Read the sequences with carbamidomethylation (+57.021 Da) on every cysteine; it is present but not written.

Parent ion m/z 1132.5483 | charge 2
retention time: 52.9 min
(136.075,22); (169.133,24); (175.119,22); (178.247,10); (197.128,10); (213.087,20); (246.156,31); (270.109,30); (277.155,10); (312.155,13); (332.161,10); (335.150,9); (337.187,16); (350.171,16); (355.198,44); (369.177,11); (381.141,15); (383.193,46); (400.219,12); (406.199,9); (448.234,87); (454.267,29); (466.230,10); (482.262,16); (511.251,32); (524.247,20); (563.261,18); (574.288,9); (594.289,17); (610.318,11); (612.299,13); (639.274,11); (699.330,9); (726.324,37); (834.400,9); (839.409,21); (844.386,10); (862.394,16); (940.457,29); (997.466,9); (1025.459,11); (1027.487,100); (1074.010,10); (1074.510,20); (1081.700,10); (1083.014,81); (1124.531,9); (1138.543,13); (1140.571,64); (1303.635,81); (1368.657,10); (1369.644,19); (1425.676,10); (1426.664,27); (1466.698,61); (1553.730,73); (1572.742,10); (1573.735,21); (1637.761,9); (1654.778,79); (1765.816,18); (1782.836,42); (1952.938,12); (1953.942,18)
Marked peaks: 175.119 = y1; 335.150 = y2; 448.234 = y3; 563.261 = y4; 726.324 = y5; 839.409 = y6; 940.457 = y7; 1027.487 = y8; 1140.571 = y9; 1303.635 = y10; 1466.698 = y11; 1553.730 = y12; 1654.778 = y13; 1782.836 = y14; 1952.938 = y16; 1083.014 = y18(2+); 197.128 = b2; 312.155 = b3; 369.177 = b4; 482.262 = b5; 610.318 = b6; 1124.531 = b10; 1637.761 = y13-NH3; 1765.816 = y14-NH3; 1074.010 = y18-H2O(2+); 1074.510 = y18-NH3(2+); 169.133 = a2; 454.267 = a5; 213.087 = int(PN(deam)); 270.109 = int(PN(deam)G); 277.155 = int(YI); 383.193 = int(PN(deam)GI); 400.219 = int(GIQT); 511.251 = int(PN(deam)GIQ); 612.299 = int(PN(deam)GIQT); 136.075 = imm(Y); 1953.942 = y16 M+1
Rank 1: VPN(deam)GIQTSYYISTIYDLCR [99%]
Modified residues: deamidation on N3
Molecular formula: C101H154N24O33S
Calculated mass: 2263.0831 Da
Bonds covered: 18 of 18
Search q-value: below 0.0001
Observed mass: 2263.082 Da
Order not fixed by the main ion series: none

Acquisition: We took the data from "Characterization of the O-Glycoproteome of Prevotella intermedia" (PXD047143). Source species: Prevotella intermedia ATCC 25611 = DSM 20706. Recorded for this sample: strain: ATCC 25611. The protease here was trypsin. Data acquired on Orbitrap Fusion Lumos.